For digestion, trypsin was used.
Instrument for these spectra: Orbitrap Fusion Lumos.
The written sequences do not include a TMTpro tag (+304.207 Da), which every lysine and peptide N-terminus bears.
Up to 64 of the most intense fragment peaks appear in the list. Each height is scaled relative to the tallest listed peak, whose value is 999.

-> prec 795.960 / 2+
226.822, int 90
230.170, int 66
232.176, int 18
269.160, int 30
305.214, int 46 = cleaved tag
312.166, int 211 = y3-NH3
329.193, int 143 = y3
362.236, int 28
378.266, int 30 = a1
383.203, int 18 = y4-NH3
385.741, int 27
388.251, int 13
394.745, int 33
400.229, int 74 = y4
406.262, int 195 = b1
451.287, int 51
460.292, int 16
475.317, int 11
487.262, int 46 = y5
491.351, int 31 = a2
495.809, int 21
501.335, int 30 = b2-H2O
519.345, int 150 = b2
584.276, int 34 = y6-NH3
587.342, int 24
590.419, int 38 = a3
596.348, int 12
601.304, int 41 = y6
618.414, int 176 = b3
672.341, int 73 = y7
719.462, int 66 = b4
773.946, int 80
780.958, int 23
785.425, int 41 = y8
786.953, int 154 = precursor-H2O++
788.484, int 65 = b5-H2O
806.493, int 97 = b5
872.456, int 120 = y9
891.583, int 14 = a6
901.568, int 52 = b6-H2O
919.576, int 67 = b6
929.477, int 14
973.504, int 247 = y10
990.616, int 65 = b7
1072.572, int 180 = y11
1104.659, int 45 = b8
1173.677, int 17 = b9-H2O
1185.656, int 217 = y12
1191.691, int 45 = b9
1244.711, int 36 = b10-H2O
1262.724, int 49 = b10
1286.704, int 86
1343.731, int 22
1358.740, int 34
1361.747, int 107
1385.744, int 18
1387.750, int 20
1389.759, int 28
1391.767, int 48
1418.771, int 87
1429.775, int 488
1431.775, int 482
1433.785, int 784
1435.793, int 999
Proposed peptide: TLVTSIANSAPGR
How sure: 99%
Other contenders: none found
Modified residues: only the fixed ones
Molecular formula: C62[13C]7H120N18[15N]2O22
Calculated monoisotopic mass: 1589.9062 Da
Explained intensity: 44%
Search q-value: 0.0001
Precursor neutral mass: 1589.905 Da
Stretches of unproven order: P11-R13